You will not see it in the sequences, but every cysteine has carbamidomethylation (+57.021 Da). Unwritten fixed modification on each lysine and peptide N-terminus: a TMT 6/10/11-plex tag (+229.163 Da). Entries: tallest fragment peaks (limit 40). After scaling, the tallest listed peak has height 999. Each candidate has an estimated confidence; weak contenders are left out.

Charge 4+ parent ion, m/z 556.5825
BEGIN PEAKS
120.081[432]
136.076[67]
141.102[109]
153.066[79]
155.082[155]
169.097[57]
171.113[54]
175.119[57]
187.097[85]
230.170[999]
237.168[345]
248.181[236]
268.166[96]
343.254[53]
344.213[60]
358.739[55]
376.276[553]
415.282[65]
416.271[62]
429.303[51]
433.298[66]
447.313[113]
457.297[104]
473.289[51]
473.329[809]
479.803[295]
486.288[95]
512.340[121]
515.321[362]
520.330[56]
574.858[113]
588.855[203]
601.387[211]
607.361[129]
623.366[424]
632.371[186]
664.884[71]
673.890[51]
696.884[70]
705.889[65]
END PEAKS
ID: KELEAFSM(+15.99)VLGAPK (near certain)
Modifications: oxidation on M8; Elemental formula: C93[13C]12H174N19[15N]3O27S; Calculated monoisotopic mass: 2222.2953 Da; Precursor error: +2.5 ppm; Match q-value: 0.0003; Neutral mass: 2222.301 Da; Order not shown by the fragments: K1-E2, V9-L10, G11-A12
Fragment assignments:
intact tag	230.17
y2	473.33
y1	376.28
F immonium	120.08
b7-H2O++	623.37
b5++	515.32
y2++	237.17
b4++	479.80
y4	601.39
b6++	588.86
b7++	632.37
AP-CO internal	141.10
b8-H2O++	696.88
b8++	705.89
b3++	415.28
AP internal	169.10
b2++	358.74
LG internal	171.11

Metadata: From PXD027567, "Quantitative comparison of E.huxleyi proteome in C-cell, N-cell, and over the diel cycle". The sample was prepared from Emiliania huxleyi. Protease used: trypsin. Run on Q Exactive HF, fragmented with HCD.